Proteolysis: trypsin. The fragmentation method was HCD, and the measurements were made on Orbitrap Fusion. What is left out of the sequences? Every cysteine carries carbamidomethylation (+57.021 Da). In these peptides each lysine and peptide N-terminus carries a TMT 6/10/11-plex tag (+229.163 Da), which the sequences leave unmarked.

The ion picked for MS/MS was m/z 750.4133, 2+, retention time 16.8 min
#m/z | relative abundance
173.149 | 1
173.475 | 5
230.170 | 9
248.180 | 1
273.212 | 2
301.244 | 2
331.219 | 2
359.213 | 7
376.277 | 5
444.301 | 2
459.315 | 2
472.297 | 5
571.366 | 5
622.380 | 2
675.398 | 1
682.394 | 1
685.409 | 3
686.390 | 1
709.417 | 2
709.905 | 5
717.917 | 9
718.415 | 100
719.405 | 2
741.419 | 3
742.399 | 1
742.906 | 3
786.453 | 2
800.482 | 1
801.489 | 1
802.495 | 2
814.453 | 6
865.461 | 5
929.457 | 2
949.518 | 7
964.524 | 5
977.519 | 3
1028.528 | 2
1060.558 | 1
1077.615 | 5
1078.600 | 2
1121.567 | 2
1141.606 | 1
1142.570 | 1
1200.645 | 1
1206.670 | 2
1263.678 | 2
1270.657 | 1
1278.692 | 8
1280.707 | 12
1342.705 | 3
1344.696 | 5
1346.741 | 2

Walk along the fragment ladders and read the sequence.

Precursor m/z 750.4133 at 2+ works out to 1498.812 Da neutral mass.

y series, read from the C-terminus, starting from water plus a proton (19.018):
y1 376.277: +357.259 = K(+229.16)
y ion 929.457: +553.180 = an open gap
y ion 1028.528: +99.071 = V
y ion 1141.606: +113.078 = L/I
Gap from the last y ion to MH+: 358.21 = E with the terminal +229.16

Start at 1.007 (a proton) and follow the b series from the N-terminus:
b1 359.213: +358.206 = E with the terminal +229.16
b2 472.297: +113.084 = L/I
b3 571.366: +99.069 = V
b4 685.409: +114.043 = N
b5 814.453: +129.044 = E
b6 977.519: +163.066 = Y
Gap between the last b ion and the whole peptide (MH+, less water): 504.29 = a gap that may be K(+229.16) + M(+15.99) (this step gives no order)

From b 977.519, y 376.277 and the neutral mass: 147.03 = M(+15.99)

Matched to EIVNEYM[+15.9949]K, 1498.811 Da calc. Caveat: nothing in these steps tells L from I.

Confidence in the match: near certain
Peak identities:
230.170: intact tag
331.219: a1
359.213: b1
376.277: y1
444.301: a2
459.315: y2-CH4SO
472.297: b2
571.366: b3
622.380: y3-CH4SO
685.409: b4
718.415: precursor-CH4SO(2+)
786.453: a5
814.453: b5
865.461: y5-CH4SO
929.457: y5
949.518: a6
977.519: b6
1028.528: y6
1060.558: b7-CH4SO
1077.615: y7-CH4SO
1141.606: y7